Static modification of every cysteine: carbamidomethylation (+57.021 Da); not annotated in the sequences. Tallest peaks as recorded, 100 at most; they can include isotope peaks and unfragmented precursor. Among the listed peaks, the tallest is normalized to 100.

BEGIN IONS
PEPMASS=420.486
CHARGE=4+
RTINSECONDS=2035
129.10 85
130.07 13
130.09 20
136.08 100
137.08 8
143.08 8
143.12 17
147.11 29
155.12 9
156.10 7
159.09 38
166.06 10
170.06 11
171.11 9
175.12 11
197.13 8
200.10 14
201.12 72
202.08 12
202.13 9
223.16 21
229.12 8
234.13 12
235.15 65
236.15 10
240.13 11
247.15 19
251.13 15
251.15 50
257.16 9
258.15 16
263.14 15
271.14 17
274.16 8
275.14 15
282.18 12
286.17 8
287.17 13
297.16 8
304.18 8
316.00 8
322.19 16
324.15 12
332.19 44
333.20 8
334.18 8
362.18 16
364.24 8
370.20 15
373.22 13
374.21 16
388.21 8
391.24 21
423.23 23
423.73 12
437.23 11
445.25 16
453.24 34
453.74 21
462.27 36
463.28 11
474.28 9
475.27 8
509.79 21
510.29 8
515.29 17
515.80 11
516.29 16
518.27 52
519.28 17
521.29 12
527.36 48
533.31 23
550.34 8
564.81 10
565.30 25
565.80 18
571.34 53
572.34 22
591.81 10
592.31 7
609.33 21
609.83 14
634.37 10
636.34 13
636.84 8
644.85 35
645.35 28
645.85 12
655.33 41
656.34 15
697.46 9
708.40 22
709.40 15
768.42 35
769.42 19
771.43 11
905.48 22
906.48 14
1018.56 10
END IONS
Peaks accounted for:
y1 +K: 147.11
y3 +GQ: 332.19
y4 +W: 518.27
y5 +H: 655.33
y6 +L: 768.42
y7 +H: 905.48
y7++: 453.24
y8 +L: 1018.56
y8++: 509.79
y10++ +AQ: 609.33
y11++ +A: 644.85
b3 +KYV: 391.24
b4 +A: 462.27
b5 +A: 533.31
y1-H2O: 129.10
y1-NH3: 130.09
y2-H2O: 257.16
y2-NH3: 258.15
y4-NH3++: 251.13
y9-NH3++: 565.30
y11-NH3++: 636.34
b2-H2O: 274.16
b2-NH3: 275.14
b3-H2O: 373.22
b3-NH3: 374.21
b4-NH3: 445.25
b5-NH3: 516.29
internal AA: 143.08
internal VA-CO: 143.12
internal VA: 171.11
internal AQ: 200.10
internal LH-CO: 223.16
internal YV-CO: 235.15
internal LH: 251.15
internal YV: 263.14
internal AAQ: 271.14
internal HW: 324.15
internal LHL: 364.24
internal HLH: 388.21
internal LHW: 437.23
immonium Y: 136.08
immonium W: 159.09
immonium Y M+1: 137.08
internal YV-CO M+1: 236.15
y3 M+1: 333.20
y7++ M+1: 453.74
b4 M+1: 463.28
y8++ M+1: 510.29
y4 M+1: 519.28
y9-NH3++ M+1: 565.80
y10++ M+1: 609.83
y11-NH3++ M+1: 636.84
y11++ M+1: 645.35
y11++ M+2: 645.85
y5 M+1: 656.34
y6 M+1: 769.42
y7 M+1: 906.48
Assignment: KYVAAQLHLHWGQK
ID confidence: 99%
Could also be: none close
Modifications: none
Elemental formula: C79H119N23O18
Share of listed intensity explained: 67%
Bonds covered: 10 of 13
Organism: Homo sapiens
Observed mass: 1677.915 Da

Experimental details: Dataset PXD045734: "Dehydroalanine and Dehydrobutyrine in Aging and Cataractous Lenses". The sample was obtained from Homo sapiens. Conditions of this sample: material: lens fiber cells; extract: urea-insoluble fraction; lens region: outer nucleus. Protein cleavage by trypsin. Data were collected with HCD fragmentation on Q Exactive.